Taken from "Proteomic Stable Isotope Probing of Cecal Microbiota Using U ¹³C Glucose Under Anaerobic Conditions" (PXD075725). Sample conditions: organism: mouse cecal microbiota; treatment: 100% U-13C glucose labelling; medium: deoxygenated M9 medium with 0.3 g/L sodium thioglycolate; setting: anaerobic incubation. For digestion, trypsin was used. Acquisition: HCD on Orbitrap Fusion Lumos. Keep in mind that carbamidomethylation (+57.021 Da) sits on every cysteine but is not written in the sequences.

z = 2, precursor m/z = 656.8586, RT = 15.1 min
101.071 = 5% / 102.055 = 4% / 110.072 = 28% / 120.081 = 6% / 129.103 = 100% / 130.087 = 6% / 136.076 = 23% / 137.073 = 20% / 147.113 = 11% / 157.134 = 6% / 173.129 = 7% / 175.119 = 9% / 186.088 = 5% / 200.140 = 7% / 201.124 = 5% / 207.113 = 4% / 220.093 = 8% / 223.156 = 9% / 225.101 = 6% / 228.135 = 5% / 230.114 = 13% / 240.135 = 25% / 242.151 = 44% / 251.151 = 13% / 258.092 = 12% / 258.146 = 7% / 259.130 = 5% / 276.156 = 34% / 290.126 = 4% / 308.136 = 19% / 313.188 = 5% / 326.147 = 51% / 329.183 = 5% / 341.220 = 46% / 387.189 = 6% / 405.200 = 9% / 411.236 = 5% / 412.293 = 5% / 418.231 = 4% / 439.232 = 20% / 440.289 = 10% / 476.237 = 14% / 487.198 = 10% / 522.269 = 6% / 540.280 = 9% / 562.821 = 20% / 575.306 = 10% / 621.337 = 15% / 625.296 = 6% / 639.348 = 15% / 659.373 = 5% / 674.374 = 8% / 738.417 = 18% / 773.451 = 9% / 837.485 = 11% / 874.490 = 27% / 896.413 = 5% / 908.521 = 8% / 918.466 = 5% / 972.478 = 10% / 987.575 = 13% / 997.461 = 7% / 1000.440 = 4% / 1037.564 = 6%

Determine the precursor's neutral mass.
The calculation (m/z − 1.00728) × 2 returns 1311.703 Da.

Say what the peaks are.
102.055: immonium E, 110.072: immonium H, 173.129: internal-TV-28, 201.124: internal-TV, 223.156: internal-HI-28, 225.101: internal-SH, 251.151: internal-HI, 258.146: y2-18, 259.130: y2-17, 276.156: y2, 308.136: b3-18, 326.147: b3, 329.183: internal-AEK, 387.189: y3-18, 405.200: y3, 411.236: a4, 439.232: b4, 476.237: y4, 522.269: b5-18, 540.280: b5, 562.821: y10^2+, 575.306: y5, 621.337: b6-18, 639.348: b6, 674.374: y6, 738.417: b7, 837.485: b8, 874.490: y8, 908.521: b9, 987.575: y9, 1037.564: b10

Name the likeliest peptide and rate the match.
TSHITVVVAEKE (0.99)

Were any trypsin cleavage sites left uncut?
The number of missed sites is 1: after K11.